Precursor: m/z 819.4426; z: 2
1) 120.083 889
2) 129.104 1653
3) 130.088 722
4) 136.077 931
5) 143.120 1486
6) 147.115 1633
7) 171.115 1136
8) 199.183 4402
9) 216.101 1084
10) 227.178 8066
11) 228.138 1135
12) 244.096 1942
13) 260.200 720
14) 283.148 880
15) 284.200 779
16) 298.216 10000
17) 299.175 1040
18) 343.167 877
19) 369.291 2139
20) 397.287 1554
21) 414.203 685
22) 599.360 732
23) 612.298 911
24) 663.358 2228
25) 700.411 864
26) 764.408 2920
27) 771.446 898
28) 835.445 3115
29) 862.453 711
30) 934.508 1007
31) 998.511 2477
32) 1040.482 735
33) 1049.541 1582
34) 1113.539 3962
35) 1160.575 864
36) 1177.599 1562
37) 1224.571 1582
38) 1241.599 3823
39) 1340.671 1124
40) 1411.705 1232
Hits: {"LLAVQDYATGM[Oxidation]QALK": 0.99}
Modifications: oxidation on M11; Molecular formula: C72H120N18O23S; Error: +12.9 ppm; Intensity explained: 95%; Bonds covered: 10 of 14; Observed mass: 1636.871 Da
Explained peaks:
- y1-H2O+, 129.104
- y1-NH3+, 130.088
- Imm-Y, 136.077
- internal AV-CO, 143.120
- y1+, 147.115
- internal AV, 171.115
- a2+, 199.183
- internal QD-CO, 216.101
- b2+, 227.178
- internal VQ, 228.138
- internal QD, 244.096
- y2+, 260.200
- internal LAV, 284.200
- b3+, 298.216
- internal AVQ, 299.175
- internal VQD, 343.167
- a4+, 369.291
- b4+, 397.287
- internal AVQD, 414.203
- y6-CH4SO+, 599.360
- y11-H2O++, 612.298
- y6+, 663.358
- y7-CH4SO+, 700.411
- y7+, 764.408
- y8-CH4SO+, 771.446
- y8+, 835.445
- y9-CH4SO+, 934.508
- y9+, 998.511
- y10-CH4SO+, 1049.541
- y10+, 1113.539
- y11-CH4SO+, 1177.599
- y11-NH3+, 1224.571
- y11+, 1241.599
- y12+, 1340.671
- y13+, 1411.705

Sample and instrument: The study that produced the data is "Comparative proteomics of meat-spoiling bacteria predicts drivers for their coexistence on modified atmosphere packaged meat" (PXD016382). Sample details: material: bacterial cells; medium: meat simulation medium; time: exponential growth phase. Enzymatic digestion was performed using trypsin. Fragmentation: HCD; instrument: Q Exactive HF-X.